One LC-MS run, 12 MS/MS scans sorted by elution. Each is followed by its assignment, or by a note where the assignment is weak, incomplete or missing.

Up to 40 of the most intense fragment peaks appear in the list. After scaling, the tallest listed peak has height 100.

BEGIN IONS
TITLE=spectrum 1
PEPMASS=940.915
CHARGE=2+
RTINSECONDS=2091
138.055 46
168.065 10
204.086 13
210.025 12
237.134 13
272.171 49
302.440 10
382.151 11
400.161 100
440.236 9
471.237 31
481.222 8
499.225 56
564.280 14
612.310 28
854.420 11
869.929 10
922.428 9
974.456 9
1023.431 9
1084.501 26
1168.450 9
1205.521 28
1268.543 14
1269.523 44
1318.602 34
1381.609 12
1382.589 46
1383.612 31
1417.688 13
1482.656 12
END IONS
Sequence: FDHVITNM[+15.9949]NNN[+0.9840]YEPR (toss-up) or FDHVITNM[+15.9949]N[+0.9840]NNYEPR (long shot) or FDHVITNM[+15.9949]NN[+0.9840]NYEPR (long shot) or FDHVITN[+0.9840]M[+15.9949]NNNYEPR (long shot)
Too few site-determining ions to place the modification firmly.
Fragment assignments, taking the likeliest candidate: 272.171 -> y2 | 564.280 -> y4 | 1168.450 -> y9 | 1269.523 -> y10 | 1382.589 -> y11 | 400.161 -> b3 | 499.225 -> b4 | 612.310 -> b5 | 974.456 -> b8 | 1205.521 -> y10-CH4SO | 1318.602 -> y11-CH4SO | 382.151 -> b3-H2O | 481.222 -> b4-H2O | 471.237 -> a4 | 237.134 -> internal HV

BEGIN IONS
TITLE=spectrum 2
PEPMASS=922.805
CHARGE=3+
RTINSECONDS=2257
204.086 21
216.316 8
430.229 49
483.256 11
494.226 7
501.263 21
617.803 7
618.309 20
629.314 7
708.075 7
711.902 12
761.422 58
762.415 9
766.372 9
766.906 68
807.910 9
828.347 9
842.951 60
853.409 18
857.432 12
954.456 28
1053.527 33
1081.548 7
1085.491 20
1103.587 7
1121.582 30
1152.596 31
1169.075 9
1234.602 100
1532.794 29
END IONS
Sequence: YSKN[+0.9840]ILDRQDPPSVVVTSHQAPGEK (likely) or YSKNILDRQ[+0.9840]DPPSVVVTSHQAPGEK (long shot)
Too few site-determining ions to place the modification firmly.
Fragment assignments, taking the likeliest candidate: 430.229 -> y4 | 501.263 -> y5 | 629.314 -> y6 | 766.372 -> y7 | 853.409 -> y8 | 954.456 -> y9 | 1053.527 -> y10 | 1152.596 -> y11 | 1532.794 -> y15 | 766.906 -> y15++ | 494.226 -> b4 | 1234.602 -> b10 | 617.803 -> b10++ | 807.910 -> b14++ | 857.432 -> b15++ | 1169.075 -> b21++ | 483.256 -> y5-H2O

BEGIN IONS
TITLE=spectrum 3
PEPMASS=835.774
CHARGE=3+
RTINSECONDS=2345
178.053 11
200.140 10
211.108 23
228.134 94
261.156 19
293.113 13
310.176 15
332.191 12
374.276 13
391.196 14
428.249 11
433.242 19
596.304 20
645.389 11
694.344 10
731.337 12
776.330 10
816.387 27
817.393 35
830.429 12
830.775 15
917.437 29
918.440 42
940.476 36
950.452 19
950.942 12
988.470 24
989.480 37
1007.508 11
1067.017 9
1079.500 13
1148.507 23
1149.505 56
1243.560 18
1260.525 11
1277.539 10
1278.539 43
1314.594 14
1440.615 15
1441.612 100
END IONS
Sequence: KAEEEHLGILGPQLHADVGDKVK + a sodium ion in place of a proton (+21.982 Da) (site open) (long shot)
Fragment assignments: 374.276 -> y3 | 645.389 -> y6 | 200.140 -> b2 | 1007.508 -> b9

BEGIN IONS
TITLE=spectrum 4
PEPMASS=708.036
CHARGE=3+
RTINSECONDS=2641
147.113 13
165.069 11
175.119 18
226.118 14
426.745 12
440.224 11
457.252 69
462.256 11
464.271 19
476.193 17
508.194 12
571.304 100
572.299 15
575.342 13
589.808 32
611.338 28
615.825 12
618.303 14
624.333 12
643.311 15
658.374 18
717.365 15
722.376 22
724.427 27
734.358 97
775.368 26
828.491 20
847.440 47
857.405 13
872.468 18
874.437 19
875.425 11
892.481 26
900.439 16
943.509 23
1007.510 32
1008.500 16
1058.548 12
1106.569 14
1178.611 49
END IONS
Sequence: RGHLFLQTD[-18.0106]QPIYNPGQR (toss-up) or RGHLFLQT[-18.0106]DQPIYNPGQR (long shot)
Too few site-determining ions to place the modification firmly.
Fragment assignments, taking the likeliest candidate: 175.119 -> y1 | 457.252 -> y4 | 571.304 -> y5 | 734.358 -> y6 | 847.440 -> y7 | 464.271 -> b4 | 611.338 -> b5 | 724.427 -> b6 | 426.745 -> b7++ | 1178.611 -> b10 | 589.808 -> b10++ | 440.224 -> y4-NH3 | 226.118 -> internal QP

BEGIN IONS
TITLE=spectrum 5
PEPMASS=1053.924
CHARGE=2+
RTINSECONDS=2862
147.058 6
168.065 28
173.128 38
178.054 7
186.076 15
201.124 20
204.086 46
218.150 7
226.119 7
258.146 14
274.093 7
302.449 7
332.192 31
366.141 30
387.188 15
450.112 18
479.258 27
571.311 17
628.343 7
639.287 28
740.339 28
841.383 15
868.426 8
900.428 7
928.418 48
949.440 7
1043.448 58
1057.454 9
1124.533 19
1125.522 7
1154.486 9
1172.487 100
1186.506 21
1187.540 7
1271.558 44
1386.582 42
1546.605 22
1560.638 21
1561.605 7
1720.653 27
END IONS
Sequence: unassigned

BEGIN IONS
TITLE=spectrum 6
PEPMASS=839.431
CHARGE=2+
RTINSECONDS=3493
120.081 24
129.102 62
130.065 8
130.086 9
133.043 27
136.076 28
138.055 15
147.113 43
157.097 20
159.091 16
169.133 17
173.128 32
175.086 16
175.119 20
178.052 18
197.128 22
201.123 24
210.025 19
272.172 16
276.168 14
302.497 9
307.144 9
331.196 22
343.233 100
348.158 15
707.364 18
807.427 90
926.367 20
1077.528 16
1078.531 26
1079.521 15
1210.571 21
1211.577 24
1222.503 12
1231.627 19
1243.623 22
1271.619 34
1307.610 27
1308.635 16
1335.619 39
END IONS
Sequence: TVM[+15.9949]VNIENPEGIPVK plus a sodium ion in place of a proton (+21.982 Da), site not determined (toss-up)
Fragment assignments: 147.113 -> y1 | 343.233 -> y3 | 1231.627 -> y11 | 201.123 -> b2 | 348.158 -> b3 | 1335.619 -> b12 | 129.102 -> y1-H2O | 130.086 -> y1-NH3 | 1271.619 -> b12-CH4SO | 173.128 -> a2 | 807.427 -> precursor-CH4SO++

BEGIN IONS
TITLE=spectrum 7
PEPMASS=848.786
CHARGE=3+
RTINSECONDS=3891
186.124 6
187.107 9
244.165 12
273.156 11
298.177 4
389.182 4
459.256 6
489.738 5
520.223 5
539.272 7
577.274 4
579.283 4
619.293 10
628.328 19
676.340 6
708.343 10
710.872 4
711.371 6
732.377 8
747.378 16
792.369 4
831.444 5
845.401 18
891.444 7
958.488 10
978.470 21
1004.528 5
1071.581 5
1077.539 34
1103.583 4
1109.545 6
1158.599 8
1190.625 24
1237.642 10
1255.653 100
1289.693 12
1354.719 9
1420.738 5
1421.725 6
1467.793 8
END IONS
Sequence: no confident match

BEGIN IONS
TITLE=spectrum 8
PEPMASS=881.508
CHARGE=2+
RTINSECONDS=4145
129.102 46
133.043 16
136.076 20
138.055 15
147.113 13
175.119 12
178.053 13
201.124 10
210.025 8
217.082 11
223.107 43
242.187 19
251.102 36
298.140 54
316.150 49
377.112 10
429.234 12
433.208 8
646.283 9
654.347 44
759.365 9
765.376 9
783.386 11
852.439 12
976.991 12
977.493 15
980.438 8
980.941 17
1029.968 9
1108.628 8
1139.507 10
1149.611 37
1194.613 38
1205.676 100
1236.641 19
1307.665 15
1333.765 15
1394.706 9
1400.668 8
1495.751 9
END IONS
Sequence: DTVIKPLLVEPE[-18.0106]GLEK (toss-up) or DTVIKPLLVEPEGLE[-18.0106]K (toss-up)
Too few site-determining ions to place the modification firmly.
Fragment assignments, taking the likeliest candidate: 147.113 -> y1 | 654.347 -> y6 | 783.386 -> y7 | 1108.628 -> y10 | 1205.676 -> y11 | 1333.765 -> y12 | 217.082 -> b2 | 316.150 -> b3 | 429.234 -> b4 | 129.102 -> y1-H2O | 765.376 -> y7-H2O | 298.140 -> b3-H2O

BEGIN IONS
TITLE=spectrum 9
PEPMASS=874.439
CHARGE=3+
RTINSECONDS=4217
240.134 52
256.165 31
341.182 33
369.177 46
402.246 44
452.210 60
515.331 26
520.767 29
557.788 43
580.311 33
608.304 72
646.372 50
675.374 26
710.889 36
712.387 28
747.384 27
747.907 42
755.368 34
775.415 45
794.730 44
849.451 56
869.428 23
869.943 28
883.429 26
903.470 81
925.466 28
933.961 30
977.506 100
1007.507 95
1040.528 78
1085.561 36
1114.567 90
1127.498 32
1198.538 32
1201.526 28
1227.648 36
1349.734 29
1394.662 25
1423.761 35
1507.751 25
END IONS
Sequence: QKPDGVFQE[+57.0215]DAPVIHQEMIGGLR (long shot) or QKPDGVFQED[+57.0215]APVIHQEMIGGLR (long shot)
Too few site-determining ions to place the modification firmly.
Fragment assignments, taking the likeliest candidate: 402.246 -> y4 | 515.331 -> y5 | 646.372 -> y6 | 775.415 -> y7 | 903.470 -> y8 | 1040.528 -> y9 | 520.767 -> y9++ | 1349.734 -> y12 | 675.374 -> y12++ | 710.889 -> y13++ | 925.466 -> y16++ | 240.134 -> b2-NH3 | 452.210 -> b4-NH3 | 608.304 -> b6-NH3 | 755.368 -> b7-NH3 | 883.429 -> b8-NH3 | 341.182 -> internal KPD | 369.177 -> internal PDGV

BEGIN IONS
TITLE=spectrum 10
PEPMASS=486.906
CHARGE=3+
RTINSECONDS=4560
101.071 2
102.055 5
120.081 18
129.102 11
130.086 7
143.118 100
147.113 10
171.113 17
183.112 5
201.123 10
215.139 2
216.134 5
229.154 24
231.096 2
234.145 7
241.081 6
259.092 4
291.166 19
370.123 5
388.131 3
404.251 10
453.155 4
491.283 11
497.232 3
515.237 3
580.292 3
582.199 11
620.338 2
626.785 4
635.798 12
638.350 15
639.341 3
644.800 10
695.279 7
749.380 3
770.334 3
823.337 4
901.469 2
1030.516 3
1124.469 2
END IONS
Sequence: GLEEELQFSLGSK with a sodium ion in place of a proton (+21.982 Da) (unlocalised) (very likely)
Fragment assignments: 147.113 -> y1 | 234.145 -> y2 | 291.166 -> y3 | 404.251 -> y4 | 491.283 -> y5 | 638.350 -> y6 | 1030.516 -> y9 | 644.800 -> y11++ | 171.113 -> b2 | 129.102 -> y1-H2O | 130.086 -> y1-NH3 | 216.134 -> y2-H2O | 620.338 -> y6-H2O | 749.380 -> y7-NH3 | 635.798 -> y11-H2O++ | 143.118 -> a2 | 183.112 -> internal SL-H2O | 201.123 -> internal SL | 231.096 -> internal EE-CO | 241.081 -> internal EE-H2O | 259.092 -> internal EE | 101.071 -> imm. Q | 102.055 -> imm. E | 120.081 -> imm. F

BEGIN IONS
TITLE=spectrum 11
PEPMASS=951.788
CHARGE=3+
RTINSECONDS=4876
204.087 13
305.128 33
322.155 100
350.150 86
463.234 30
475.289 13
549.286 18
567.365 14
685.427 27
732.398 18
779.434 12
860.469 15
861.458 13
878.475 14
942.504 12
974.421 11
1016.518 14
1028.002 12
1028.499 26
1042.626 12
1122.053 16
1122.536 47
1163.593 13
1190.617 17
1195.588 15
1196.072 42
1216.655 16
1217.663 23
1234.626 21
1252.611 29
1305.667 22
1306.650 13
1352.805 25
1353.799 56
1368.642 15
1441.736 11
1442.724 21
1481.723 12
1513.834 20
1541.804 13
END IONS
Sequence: WYLFGMGNEVDVHAAFFHGQ[+0.9840]ALTNK (very likely) or WYLFGMGNEVDVHAAFFHGQALTN[+0.9840]K (long shot)
Too few site-determining ions to place the modification firmly.
Fragment assignments, taking the likeliest candidate: 475.289 -> y4 | 732.398 -> y7 | 1016.518 -> y9 | 1163.593 -> y10 | 1234.626 -> y11 | 1305.667 -> y12 | 1442.724 -> y13 | 1541.804 -> y14 | 1028.499 -> y19++ | 1122.536 -> y21++ | 1196.072 -> y22++ | 1252.611 -> y23++ | 350.150 -> b2 | 463.234 -> b3 | 322.155 -> a2

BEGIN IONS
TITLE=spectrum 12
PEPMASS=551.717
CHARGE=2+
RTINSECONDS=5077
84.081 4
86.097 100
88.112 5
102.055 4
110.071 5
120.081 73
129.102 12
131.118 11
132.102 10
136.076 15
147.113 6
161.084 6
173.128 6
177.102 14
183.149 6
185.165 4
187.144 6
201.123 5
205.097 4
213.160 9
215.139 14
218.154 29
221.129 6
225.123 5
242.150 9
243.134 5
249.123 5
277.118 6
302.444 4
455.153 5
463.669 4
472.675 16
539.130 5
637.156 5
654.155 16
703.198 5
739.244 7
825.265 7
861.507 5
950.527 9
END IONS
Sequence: LQDEDLGFL, carrying an iron(III) ion in place of three protons (+52.911 Da) at an undetermined site (likely)
Fragment assignments: 132.102 -> y1 | 242.150 -> b2 | 539.130 -> b4 | 654.155 -> b5 | 225.123 -> b2-NH3 | 177.102 -> internal GF-CO | 205.097 -> internal GF | 86.097 -> imm. L/I | 102.055 -> imm. E | 120.081 -> imm. F

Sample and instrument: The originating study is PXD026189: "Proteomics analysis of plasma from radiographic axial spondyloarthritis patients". Organism of origin: Homo sapiens. Sample details: material: depleted plasma; treatment: adalimumab; clinical group: axial spondyloarthritis, non-responder. The peptides come from proteins digested with trypsin. Instrument used: Q Exactive HF.